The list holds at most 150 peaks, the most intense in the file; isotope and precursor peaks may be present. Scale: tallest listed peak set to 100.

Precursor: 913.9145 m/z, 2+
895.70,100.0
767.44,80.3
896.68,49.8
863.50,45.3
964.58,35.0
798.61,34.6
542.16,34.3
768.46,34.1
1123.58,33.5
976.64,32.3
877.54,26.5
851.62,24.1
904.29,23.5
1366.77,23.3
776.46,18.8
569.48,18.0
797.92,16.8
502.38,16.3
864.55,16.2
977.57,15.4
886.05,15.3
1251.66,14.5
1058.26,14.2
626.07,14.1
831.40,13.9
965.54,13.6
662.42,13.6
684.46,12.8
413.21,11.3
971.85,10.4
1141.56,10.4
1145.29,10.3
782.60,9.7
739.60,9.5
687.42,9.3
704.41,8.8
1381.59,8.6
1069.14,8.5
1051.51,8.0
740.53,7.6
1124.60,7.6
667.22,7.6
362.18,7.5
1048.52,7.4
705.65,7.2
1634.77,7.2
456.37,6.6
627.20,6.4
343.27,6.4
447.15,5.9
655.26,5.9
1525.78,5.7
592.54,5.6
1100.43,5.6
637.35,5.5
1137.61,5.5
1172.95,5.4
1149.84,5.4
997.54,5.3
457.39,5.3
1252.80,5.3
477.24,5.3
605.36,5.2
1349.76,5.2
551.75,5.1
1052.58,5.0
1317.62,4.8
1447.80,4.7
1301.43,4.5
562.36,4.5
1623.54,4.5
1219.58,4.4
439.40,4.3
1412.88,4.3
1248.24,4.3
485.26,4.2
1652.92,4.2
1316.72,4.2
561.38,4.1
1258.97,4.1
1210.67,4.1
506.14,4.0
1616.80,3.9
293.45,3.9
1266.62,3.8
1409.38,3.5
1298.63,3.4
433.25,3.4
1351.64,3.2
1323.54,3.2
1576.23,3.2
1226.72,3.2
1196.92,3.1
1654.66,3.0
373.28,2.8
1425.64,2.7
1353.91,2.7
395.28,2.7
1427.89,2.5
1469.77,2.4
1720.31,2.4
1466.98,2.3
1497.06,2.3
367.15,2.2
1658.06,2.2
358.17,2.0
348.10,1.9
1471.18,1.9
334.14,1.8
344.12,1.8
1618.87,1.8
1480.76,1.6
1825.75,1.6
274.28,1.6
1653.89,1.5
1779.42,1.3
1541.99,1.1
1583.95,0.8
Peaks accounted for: y2 = 274.28; y5 = 561.38; y6 = 662.42; y7 = 776.46; y8 = 863.50; y9 = 976.64; y10 = 1123.58; y10++ = 562.36; y12 = 1251.66; y13 = 1366.77; b3 = 362.18; b7 = 704.41; b8 = 851.62; b9 = 964.58; b10 = 1051.51; b12 = 1266.62; b13 = 1381.59; b16 = 1652.92; y13-NH3 = 1349.76; y14-H2O = 1447.80; b7-NH3 = 687.42; b16-H2O = 1634.77; a4 = 433.25; a6 = 605.36; a11 = 1137.61; a15 = 1525.78; y8 isotope = 864.55; b9 isotope = 965.54; y9 isotope = 977.57; b10 isotope = 1052.58; y10 isotope = 1124.60; y12 isotope = 1252.80; b16 isotope = 1653.89
Best match: DVM[+15.9949]VDGAFLSNTDN[+0.9840]GVR - 0.95
Mods: oxidation on M3 and deamidation on N14
Chemical formula: C75H119N21O30S
Calculated mass: 1825.8152 Da
Intensity explained: 33%
Backbone bonds with an ion: 12 of 16
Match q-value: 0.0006
Measured neutral mass: 1825.814 Da

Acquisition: Origin (species): Populus tremula x Populus alba. Conditions of this sample: strain: INRA 717-1B4; material: leaf; extract: chitin bead affinity pull-down, SDS-PAGE gel slice in-gel tryptic digest. Proteins were proteolysed with trypsin. The instrument in this experiment was LTQ Orbitrap Velos. Fragment tolerance: 0.5 m/z.